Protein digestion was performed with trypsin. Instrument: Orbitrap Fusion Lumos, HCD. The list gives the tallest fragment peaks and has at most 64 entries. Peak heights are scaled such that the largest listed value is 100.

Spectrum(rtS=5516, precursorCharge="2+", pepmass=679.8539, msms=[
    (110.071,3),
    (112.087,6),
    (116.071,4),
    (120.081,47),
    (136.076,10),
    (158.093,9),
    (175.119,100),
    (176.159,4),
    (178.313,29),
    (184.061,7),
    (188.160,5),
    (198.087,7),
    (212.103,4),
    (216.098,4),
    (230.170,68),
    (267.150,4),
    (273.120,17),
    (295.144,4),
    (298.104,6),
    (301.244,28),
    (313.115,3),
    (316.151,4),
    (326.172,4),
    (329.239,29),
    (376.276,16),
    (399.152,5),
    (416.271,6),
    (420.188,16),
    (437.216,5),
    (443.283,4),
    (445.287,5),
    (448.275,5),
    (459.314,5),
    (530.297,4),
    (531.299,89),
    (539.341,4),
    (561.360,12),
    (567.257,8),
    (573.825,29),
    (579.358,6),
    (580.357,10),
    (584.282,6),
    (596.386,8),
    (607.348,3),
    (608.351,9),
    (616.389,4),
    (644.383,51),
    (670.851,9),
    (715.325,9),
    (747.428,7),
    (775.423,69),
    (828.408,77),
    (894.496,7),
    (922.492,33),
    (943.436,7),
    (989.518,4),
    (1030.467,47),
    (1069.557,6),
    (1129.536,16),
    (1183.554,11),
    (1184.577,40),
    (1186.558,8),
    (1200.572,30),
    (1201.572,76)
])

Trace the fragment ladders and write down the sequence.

Precursor at m/z 679.8539 and 2+, hence neutral mass 1357.693 Da.

y series, C-terminal residue first, counted from water plus a proton (19.018):
y1 175.119: +156.101 = R
y3 437.216: +262.097 = a mass that would fit D + F, or M + M
y4 584.282: +147.066 = F
y5 715.325: +131.043 = M
y6 828.408: +113.083 = L/I
y7 943.436: +115.028 = D
y8 1030.467: +87.031 = S
Subtract the last y ion from the whole peptide (MH+): 328.23 = V with the terminal +229.16

b ladder from the N-terminus, baseline proton = 1.007:
b1 329.239: +328.232 = V with the terminal +229.16
b2 416.271: +87.032 = S
b3 531.299: +115.028 = D
b4 644.383: +113.084 = L/I
b5 775.423: +131.040 = M
b6 922.492: +147.069 = F
b7 1069.557: +147.065 = F
b8 1184.577: +115.020 = D
(MH+ - H2O) less the final b ion: 156.11 = R

Peptide matched to the spectrum: (tmt)-VSDIMFFDR, computed mass 1357.690 Da. The ladders do not distinguish L from I.

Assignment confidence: 99%
Ions assigned: 112.087 imm(R-NH3), 120.081 imm(F), 158.093 y1-NH3, 175.119 y1, 230.170 tag ion, 267.150 int. FF-CO, 273.120 y2-NH3, 295.144 int. FF, 301.244 a1, 316.151 int. SDI, 329.239 b1, 416.271 b2, 420.188 y3-NH3, 437.216 y3, 531.299 b3, 567.257 y4-NH3, 584.282 y4, 616.389 a4, 644.383 b4, 670.851 precursor-H2O²⁺, 715.325 y5, 747.428 a5, 775.423 b5, 828.408 y6, 894.496 a6, 922.492 b6, 943.436 y7, 1030.467 y8, 1069.557 b7, 1184.577 b8